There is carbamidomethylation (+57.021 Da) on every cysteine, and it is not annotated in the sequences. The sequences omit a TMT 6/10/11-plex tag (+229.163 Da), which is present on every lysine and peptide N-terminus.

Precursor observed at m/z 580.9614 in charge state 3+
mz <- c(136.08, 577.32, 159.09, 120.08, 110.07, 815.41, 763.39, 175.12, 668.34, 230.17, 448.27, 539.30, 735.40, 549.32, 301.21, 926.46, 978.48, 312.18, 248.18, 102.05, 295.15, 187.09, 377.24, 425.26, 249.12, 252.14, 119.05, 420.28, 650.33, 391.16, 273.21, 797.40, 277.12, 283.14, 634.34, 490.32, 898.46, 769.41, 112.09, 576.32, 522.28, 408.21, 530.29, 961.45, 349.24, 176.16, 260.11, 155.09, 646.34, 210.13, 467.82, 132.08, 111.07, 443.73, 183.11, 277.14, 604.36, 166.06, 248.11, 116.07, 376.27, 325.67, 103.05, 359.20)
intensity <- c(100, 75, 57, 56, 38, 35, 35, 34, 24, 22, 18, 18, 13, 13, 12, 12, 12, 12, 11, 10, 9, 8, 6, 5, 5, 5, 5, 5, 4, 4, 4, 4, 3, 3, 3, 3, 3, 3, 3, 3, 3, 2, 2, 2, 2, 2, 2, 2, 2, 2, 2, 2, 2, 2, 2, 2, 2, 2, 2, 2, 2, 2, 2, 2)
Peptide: AFEWYFENIHR (confidence 0.99)
Intensity explained: 88%
Backbone bonds with an ion: 10 of 10
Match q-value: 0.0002
Measured neutral mass: 1739.862 Da
Marked peaks: 175.12: y1 +R, 312.18: y2 +H, 425.26: y3 +I, 539.30: y4 +N, 668.34: y5 +E, 815.41: y6 +F, 408.21: y6++, 978.48: y7 +Y, 301.21: b1 +A, 448.27: b2 +F, 577.32: b3 +E, 763.39: b4 +W, 926.46: b5 +Y, 295.15: y2-NH3, 522.28: y4-NH3, 650.33: y5-H2O, 325.67: y5-H2O++, 797.40: y6-H2O, 961.45: y7-NH3, 273.21: a1, 420.28: a2, 549.32: a3, 735.40: a4, 898.46: a5, 249.12: int. FE-CO, 277.12: int. FE, 391.16: int. FEN, 102.05: immonium E, 110.07: immonium H, 112.09: immonium R-NH3, 120.08: immonium F, 136.08: immonium Y, 159.09: immonium W, 230.17: tag ion

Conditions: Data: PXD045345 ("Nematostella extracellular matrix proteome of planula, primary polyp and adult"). The origin of the sample is Nematostella vectensis. Conditions of this sample: material: decellularized mesoglea (extracellular matrix). Digest: trypsin. Instrument for these spectra: Q Exactive.